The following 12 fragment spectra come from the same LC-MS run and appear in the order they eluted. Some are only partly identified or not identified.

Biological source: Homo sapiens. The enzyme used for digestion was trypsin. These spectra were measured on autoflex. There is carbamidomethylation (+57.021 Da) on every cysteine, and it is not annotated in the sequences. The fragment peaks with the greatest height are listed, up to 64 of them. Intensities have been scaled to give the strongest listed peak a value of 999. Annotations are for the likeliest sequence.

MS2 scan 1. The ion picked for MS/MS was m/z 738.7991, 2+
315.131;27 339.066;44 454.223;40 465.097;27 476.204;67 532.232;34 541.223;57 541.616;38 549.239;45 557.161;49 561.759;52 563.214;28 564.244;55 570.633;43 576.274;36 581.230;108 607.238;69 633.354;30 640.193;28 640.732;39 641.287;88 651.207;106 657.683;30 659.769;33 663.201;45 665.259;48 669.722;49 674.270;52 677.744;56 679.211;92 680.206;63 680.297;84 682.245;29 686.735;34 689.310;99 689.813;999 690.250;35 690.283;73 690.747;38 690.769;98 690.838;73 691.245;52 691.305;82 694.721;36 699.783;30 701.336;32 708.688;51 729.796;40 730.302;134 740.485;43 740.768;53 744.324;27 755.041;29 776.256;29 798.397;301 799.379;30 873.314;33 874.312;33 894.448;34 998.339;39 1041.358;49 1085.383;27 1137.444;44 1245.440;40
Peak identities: y7 = 701.34, y8 = 798.40, y11(2+) = 576.27, y12(2+) = 659.77, b6 = 679.21, b7 = 776.26, b8 = 873.31, b4-H3PO4 = 315.13, b6-H3PO4 = 581.23, prec-H3PO4(2+) = 689.81, prec-H2O(2+) = 729.80, prec-NH3(2+) = 730.30, b8 M+1 = 874.31
Proposed peptides:
  SAS[Phospho]SEHPPGPSESK, weak
  SASS[Phospho]EHPPGPSESK, very weak
  S[Phospho]ASSEHPPGPSESK, very weak
Protein match: Pleckstrin homology domain-containing family A member 1 (PLEKHA1, Q9HB21)

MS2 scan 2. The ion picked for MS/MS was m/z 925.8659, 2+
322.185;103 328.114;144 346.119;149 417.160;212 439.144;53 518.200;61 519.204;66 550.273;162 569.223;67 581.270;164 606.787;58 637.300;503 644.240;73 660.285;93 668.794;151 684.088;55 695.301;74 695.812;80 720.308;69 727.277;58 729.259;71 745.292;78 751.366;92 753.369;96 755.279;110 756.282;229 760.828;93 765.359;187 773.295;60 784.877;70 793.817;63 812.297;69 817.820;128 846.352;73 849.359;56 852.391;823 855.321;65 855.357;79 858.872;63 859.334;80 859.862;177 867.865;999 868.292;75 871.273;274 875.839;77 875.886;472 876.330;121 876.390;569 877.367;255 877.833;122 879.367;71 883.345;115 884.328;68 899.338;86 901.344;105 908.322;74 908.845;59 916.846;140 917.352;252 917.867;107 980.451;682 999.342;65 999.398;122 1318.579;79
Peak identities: y2 = 322.19, y4 = 550.27, y5 = 637.30, y6 = 765.36, y7 = 852.39, y9 = 980.45, y15(2+) = 817.82, b3 = 346.12, b4 = 417.16, b5 = 518.20, b8 = 871.27, b10 = 999.34, y13-H3PO4(2+) = 668.79, y16-H2O(2+) = 859.33, b3-H2O = 328.11, b7-H3PO4 = 644.24, b8-H3PO4 = 773.30, b10-H3PO4 = 901.34, prec-H2O(2+) = 916.85, prec-NH3(2+) = 917.35
Proposed peptides:
  DTEATS[Phospho]GEGASQSNNFR, strong
Protein match: Zinc finger protein 618 (ZNF618, Q5T7W0)

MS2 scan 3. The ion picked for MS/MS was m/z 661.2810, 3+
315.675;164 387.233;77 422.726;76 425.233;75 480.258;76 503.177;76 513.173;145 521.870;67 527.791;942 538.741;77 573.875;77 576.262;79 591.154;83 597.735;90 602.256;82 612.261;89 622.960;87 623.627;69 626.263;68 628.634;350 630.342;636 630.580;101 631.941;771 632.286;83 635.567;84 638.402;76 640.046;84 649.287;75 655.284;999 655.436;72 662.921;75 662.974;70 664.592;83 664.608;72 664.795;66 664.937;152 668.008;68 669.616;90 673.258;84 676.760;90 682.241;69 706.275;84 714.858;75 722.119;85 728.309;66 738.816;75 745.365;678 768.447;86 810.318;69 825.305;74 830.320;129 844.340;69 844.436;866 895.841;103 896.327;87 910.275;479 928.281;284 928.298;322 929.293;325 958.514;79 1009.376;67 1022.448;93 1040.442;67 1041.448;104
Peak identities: y5 = 630.34, y5(2+) = 315.68, y6 = 745.37, y7 = 844.44, y7(2+) = 422.73, y9(2+) = 527.79, b8 = 928.30, b9(2+) = 513.17, b12(2+) = 676.76, b8-H3PO4 = 830.32, b8-H2O = 910.28, b10-H3PO4 = 1040.44, prec-H3PO4(3+) = 628.63, prec-H2O(3+) = 655.28
Proposed peptides:
  ESEKS[Phospho]DGDPIVDPEKEK, weak
  ES[Phospho]EKSDGDPIVDPEKEK, very weak
Protein match: SWI/SNF complex subunit SMARCC2 (SMARCC2, Q8TAQ2)

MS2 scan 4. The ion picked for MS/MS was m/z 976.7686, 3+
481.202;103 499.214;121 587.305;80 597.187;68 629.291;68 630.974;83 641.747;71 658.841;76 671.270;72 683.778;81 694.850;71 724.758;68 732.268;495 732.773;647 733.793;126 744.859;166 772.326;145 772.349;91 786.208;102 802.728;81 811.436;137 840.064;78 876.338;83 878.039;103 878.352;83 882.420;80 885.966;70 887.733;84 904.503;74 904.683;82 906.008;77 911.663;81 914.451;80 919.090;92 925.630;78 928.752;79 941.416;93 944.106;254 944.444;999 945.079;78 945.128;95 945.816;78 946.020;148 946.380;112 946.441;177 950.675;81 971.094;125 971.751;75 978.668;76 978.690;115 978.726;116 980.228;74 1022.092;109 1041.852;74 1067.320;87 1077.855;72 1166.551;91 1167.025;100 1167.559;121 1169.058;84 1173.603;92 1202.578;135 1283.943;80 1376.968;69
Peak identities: y7 = 811.44, y10 = 1173.60, y10(2+) = 587.31, y20(2+) = 1166.55, y24(3+) = 928.75, b6 = 597.19, b12(2+) = 671.27, b14(2+) = 772.33, b16(2+) = 878.35, b6-H3PO4 = 499.21, prec-H3PO4(3+) = 944.11, prec-NH3(3+) = 971.09
Proposed peptides:
  GSS[Phospho]VDAPPRPCHTTPDSQFGTEHVLR, very weak
  GS[Phospho]SVDAPPRPCHTTPDSQFGTEHVLR, very weak

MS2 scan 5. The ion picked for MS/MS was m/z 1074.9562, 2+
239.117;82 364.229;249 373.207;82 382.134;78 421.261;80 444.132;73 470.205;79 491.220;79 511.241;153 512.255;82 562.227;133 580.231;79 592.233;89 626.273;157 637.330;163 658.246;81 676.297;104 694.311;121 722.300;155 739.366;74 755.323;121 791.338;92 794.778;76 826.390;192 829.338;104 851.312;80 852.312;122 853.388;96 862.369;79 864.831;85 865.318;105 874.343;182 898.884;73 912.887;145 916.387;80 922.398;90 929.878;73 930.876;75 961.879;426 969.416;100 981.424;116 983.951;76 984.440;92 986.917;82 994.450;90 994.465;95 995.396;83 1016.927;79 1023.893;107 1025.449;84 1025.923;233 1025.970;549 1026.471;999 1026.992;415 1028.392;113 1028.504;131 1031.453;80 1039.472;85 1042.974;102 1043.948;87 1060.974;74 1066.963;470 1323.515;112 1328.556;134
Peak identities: y5 = 626.27, y6 = 739.37, y7 = 826.39, y15(2+) = 864.83, y17(2+) = 961.88, b3 = 364.23, b4 = 421.26, b6 = 637.33, b12 = 1323.52, y17-H3PO4(2+) = 912.89, y17-CH4SO(2+) = 929.88, y18-H3PO4(2+) = 969.42, b8-H2O = 853.39, prec-H3PO4(2+) = 1025.97, prec-H3PO4(2+) M+1 = 1026.47
Proposed peptides:
  IIHGSESM[Oxidation]DS[Phospho]GISLDNSYK, weak
  IIHGSES[Phospho]M[Oxidation]DSGISLDNSYK, very weak
Protein match: Caspase-3 (CASP3, P42574)

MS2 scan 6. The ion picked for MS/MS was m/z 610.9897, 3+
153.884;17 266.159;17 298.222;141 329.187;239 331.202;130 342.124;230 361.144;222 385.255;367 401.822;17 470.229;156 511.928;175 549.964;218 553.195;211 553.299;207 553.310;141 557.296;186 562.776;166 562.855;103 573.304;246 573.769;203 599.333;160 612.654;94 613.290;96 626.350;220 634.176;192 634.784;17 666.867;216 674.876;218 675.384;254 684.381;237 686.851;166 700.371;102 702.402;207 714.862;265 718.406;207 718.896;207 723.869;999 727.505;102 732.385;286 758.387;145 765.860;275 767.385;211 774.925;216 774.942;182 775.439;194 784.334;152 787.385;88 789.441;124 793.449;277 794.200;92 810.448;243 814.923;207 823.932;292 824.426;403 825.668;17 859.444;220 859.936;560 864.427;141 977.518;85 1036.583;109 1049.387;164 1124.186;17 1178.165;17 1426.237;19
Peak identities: y3 = 331.20, y6 = 767.39, y8 = 977.52, y9(2+) = 553.31, y12(2+) = 723.87, y13(3+) = 511.93, y14(2+) = 823.93, y15(2+) = 859.44, y15(3+) = 573.30, y11-H3PO4(2+) = 626.35, y12-H3PO4(2+) = 674.88, y12-H2O(2+) = 714.86, y13-H3PO4(2+) = 718.41, y13-H2O(2+) = 758.39, y14-H3PO4(2+) = 774.94, y14-H2O(2+) = 814.92, y15-H3PO4(2+) = 810.45, y14-H3PO4(2+) M+1 = 775.44
Proposed peptides:
  LALSPEDKPIRLS[Phospho]PSK, strong
  LALSPEDKPIRLSPS[Phospho]K, very weak
Protein match: Trinucleotide repeat-containing gene 18 protein (TNRC18, O15417)

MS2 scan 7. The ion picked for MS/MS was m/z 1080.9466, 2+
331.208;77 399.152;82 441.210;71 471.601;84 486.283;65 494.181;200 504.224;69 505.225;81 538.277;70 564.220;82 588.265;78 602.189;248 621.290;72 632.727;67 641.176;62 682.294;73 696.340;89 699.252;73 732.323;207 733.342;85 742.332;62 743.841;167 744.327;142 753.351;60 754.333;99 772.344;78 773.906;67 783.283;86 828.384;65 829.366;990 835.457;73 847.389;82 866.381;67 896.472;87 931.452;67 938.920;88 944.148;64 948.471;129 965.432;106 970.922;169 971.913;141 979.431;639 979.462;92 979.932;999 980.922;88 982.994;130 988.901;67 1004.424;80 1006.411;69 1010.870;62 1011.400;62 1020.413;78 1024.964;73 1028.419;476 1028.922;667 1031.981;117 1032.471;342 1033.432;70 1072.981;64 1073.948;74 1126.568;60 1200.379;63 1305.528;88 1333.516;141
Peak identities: y9 = 828.38, b4 = 602.19, b5 = 699.25, b10 = 1333.52, b4-H3PO4 = 504.22, a10 = 1305.53, prec-H3PO4(2+) = 1031.98
Proposed peptides:
  RYS[Phospho]DPPTYCLPPASGQTNG, very weak
  RY[Phospho]SDPPTYCLPPASGQTNG, very weak

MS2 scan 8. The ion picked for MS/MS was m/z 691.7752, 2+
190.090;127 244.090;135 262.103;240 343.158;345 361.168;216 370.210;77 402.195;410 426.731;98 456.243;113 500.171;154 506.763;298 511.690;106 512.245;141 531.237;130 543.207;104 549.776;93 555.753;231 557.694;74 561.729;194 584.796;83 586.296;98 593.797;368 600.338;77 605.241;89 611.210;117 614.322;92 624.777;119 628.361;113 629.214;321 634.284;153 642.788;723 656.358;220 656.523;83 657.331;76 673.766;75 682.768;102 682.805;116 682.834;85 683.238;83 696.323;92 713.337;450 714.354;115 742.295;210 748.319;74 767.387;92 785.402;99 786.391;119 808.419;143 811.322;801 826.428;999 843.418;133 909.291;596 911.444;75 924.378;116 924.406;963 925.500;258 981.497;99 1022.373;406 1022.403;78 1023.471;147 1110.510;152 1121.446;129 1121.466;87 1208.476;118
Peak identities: y4 = 500.17, y5 = 629.21, y6 = 742.30, y7 = 909.29, y8 = 1022.37, y8(2+) = 511.69, y9 = 1121.45, y10 = 1208.48, b3 = 262.10, b4 = 361.17, y4-H3PO4 = 402.20, y5-H3PO4 = 531.24, y5-H2O = 611.21, y7-H3PO4 = 811.32, y8-H3PO4 = 924.41, y9-H3PO4 = 1023.47, y10-H3PO4 = 1110.51, y10-H3PO4(2+) = 555.75, b3-H2O = 244.09, b4-H2O = 343.16, b5-H2O = 456.24, b7-H3PO4 = 656.36, b8-H3PO4 = 785.40, prec-H3PO4(2+) = 642.79, prec-H2O(2+) = 682.77
Proposed peptides:
  SSSVLS[Phospho]LEGS[Phospho]EK, very strong
Protein match: Pleckstrin homology domain-containing family G member 3 (PLEKHG3, A1L390)

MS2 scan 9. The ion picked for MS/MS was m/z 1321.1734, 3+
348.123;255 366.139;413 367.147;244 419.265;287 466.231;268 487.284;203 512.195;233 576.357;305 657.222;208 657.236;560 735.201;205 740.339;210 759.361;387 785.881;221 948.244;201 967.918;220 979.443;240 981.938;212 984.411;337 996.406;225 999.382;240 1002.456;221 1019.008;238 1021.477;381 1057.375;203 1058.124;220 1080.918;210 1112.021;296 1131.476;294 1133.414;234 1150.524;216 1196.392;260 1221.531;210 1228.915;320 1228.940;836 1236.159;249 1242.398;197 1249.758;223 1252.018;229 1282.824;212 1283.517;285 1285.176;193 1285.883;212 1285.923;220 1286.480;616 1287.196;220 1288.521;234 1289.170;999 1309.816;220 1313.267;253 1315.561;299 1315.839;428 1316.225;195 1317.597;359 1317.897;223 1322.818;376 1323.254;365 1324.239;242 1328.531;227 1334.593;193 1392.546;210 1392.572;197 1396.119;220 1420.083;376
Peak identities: y11 = 1021.48, y12 = 1150.52, y19(2+) = 999.38, y22(2+) = 1228.94, b13 = 1392.55, prec-H3PO4(3+) = 1288.52
Proposed peptides:
  EYQANDSDSDGPILY[Phospho]TDDEDEDEDEDGSGESALASK, very weak
  EY[Phospho]QANDSDSDGPILYTDDEDEDEDEDGSGESALASK, very weak

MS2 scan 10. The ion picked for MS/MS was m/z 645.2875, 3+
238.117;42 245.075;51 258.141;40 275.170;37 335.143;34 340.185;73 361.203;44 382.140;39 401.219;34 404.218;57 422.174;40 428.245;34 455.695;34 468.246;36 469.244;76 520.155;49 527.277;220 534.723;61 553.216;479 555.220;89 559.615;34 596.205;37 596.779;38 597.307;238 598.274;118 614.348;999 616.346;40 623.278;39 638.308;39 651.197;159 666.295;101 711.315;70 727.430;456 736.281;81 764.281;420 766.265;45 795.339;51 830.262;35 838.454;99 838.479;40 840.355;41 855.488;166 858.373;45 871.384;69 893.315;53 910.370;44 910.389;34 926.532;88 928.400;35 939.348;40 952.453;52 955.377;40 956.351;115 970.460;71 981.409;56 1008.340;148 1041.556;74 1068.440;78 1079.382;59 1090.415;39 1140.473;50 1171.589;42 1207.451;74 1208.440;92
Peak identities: y2 = 275.17, y3 = 404.22, y5 = 614.35, y6 = 727.43, y7 = 855.49, y7(2+) = 428.25, y8 = 926.53, y9 = 1041.56, b4 = 520.16, b5 = 651.20, b6 = 764.28, b7 = 893.32, b8 = 1008.34, b9 = 1079.38, b10 = 1207.45, y2-NH3 = 258.14, y7-NH3 = 838.48, b3-H3PO4 = 335.14, b4-H3PO4 = 422.17, b5-H3PO4 = 553.22, b6-H3PO4 = 666.30, b7-H3PO4 = 795.34, b8-H3PO4 = 910.37, b8-H3PO4(2+) = 455.70, b9-H3PO4 = 981.41, a6 = 736.28, internal ED = 245.08, internal PLE = 340.19, internal PLEQ = 468.25
Proposed peptides:
  HS[Phospho]QSMIEDAQLPLEQK, moderate
  HSQS[Phospho]MIEDAQLPLEQK, very weak
Protein match: Ras GTPase-activating-like protein IQGAP2 (IQGAP2, Q13576)

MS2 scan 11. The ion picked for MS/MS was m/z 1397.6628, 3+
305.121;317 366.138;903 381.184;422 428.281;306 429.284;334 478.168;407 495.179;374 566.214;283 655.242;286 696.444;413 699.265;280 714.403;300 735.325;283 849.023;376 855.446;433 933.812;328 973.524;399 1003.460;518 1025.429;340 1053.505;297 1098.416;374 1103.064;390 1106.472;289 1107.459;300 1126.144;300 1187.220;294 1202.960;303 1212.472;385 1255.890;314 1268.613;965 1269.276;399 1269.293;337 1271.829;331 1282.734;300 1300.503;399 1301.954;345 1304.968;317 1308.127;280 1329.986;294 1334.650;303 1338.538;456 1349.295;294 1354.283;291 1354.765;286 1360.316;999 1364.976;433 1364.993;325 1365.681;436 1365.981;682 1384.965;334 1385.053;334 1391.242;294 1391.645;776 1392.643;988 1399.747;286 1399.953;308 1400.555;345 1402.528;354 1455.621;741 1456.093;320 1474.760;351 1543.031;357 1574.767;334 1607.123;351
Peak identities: y4 = 428.28, y9 = 973.52, y12 = 1282.73, y30(2+) = 1574.77, b14 = 1402.53, prec-H3PO4(3+) = 1364.99, prec-H2O(3+) = 1391.65
Proposed peptides:
  S[Phospho]SDTSSTSPLNSSASQEELHQDEGLVAAPIVSNSEKPIAK, very weak
  SSDTSSTS[Phospho]PLNSSASQEELHQDEGLVAAPIVSNSEKPIAK, very weak

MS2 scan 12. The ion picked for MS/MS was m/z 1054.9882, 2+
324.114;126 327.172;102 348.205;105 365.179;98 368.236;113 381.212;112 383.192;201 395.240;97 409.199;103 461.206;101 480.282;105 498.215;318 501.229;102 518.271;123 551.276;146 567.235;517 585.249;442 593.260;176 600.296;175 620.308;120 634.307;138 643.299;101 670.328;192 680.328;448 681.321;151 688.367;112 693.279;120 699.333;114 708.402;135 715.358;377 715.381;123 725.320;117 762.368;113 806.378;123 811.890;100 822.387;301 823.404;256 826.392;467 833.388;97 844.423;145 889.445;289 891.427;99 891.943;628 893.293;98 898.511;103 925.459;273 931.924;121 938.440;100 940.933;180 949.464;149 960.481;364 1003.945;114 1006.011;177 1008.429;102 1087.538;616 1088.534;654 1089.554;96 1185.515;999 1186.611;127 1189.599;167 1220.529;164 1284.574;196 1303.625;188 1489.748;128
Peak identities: y7 = 688.37, y9 = 889.45, y10 = 960.48, y13 = 1303.63, y18(2+) = 940.93, b7 = 806.38, b11 = 1220.53, y13-H2O(2+) = 643.30, y16-NH3(2+) = 833.39, y18-H3PO4(2+) = 891.94, y18-H2O(2+) = 931.92, y19-H3PO4(2+) = 949.46, b7-H3PO4 = 708.40, b8-H3PO4 = 823.40, b9-H3PO4 = 938.44, prec-H3PO4(2+) = 1006.01, internal PTLS[Phospho]VD = 693.28
Proposed peptides:
  LDPTLS[Phospho]VDDLANSGQVGTAR, moderate
  LDPT[Phospho]LSVDDLANSGQVGTAR, very weak
Protein match: TGF-beta receptor type-2 (TGFBR2, P37173)